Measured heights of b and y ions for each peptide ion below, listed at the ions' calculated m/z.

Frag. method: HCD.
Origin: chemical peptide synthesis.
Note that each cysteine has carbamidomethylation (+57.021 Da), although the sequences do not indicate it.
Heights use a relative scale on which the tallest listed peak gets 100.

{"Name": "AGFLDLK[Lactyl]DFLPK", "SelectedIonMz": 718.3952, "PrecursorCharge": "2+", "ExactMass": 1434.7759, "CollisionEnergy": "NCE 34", "mz": [129.0659,147.1128,244.1656,276.1343,357.2496,389.2183,466.7762,504.2453,504.3181,580.8317,617.3293,619.3450,817.4454,819.4611,932.5452,1047.5721,1079.5408,1160.6561,1307.7246,1364.7460], "intensity": [4,13,100,58,18,4,3,8,14,1,3,17,2,32,23,57,1,19,1,1], "ion": ["b2","y1","y2","b3","y3","b4","y7++","b5","y4","y9++","b6","y5","b7","y6","y7","y8","b9","y9","y10","y11"]}

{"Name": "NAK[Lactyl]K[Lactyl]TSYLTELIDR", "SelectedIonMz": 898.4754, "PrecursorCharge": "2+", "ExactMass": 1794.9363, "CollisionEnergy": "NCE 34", "mz": [175.1190,186.0873,290.1459,386.2034,403.2299,516.3140,576.3008,586.3195,645.3566,746.4043,859.4883,1022.5517,1109.5837,1210.6313,1393.7209,1410.7474,1610.8635], "intensity": [78,9,10,75,14,12,27,8,10,21,21,87,49,100,5,60,5], "ion": ["y1","b2","y2","b3","y3","y4","b9++","b4","y5","y6","y7","y8","y9","y10","b11","y11","y12"]}

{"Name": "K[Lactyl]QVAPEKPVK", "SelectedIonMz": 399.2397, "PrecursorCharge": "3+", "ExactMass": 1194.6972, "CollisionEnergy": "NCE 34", "mz": [147.1128,172.1206,236.1681,246.1812,329.1819,343.2340,349.2158,384.7343,428.2504,434.2686,471.3289,475.7689,499.2875,600.3715,697.4243,768.4614], "intensity": [88,4,1,18,98,100,54,8,81,3,34,1,24,20,51,18], "ion": ["y1","y3++","y4++","y2","b2","y3","y6++","y7++","b3","y8++","y4","b8++","b4","y5","y6","y7"]}

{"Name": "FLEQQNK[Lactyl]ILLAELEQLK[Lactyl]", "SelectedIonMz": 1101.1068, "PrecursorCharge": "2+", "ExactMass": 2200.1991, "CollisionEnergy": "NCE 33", "mz": [261.1598,390.2024,518.2609,589.3192,646.3195,685.8876,702.4033,760.3624,831.4458,902.4829,960.4785,1015.5670,1073.5626,1128.6511,1186.6466,1241.7351,1441.8512,1555.8942,1683.9528], "intensity": [44,20,13,29,13,3,31,10,36,74,18,73,9,100,6,70,23,31,7], "ion": ["b2","b3","b4","y4","b5","b11++","y5","b6","y6","y7","b7","y8","b8","y9","b9","y10","y11","y12","y13"]}

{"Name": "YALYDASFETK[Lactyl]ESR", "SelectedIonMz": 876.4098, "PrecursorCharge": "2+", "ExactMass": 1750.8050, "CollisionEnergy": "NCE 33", "mz": [175.1190,235.1077,262.1510,348.1918,391.1936,511.2551,591.3097,626.2820,692.3574,821.4000,968.4683,1055.5004,1126.5375,1241.5645,1404.6278,1517.7118,1588.7489], "intensity": [10,100,17,25,7,1,8,1,28,26,33,62,58,82,52,13,2], "ion": ["y1","b2","y2","b3","y3","b4","y4","b5","y5","y6","y7","y8","y9","y10","y11","y12","y13"]}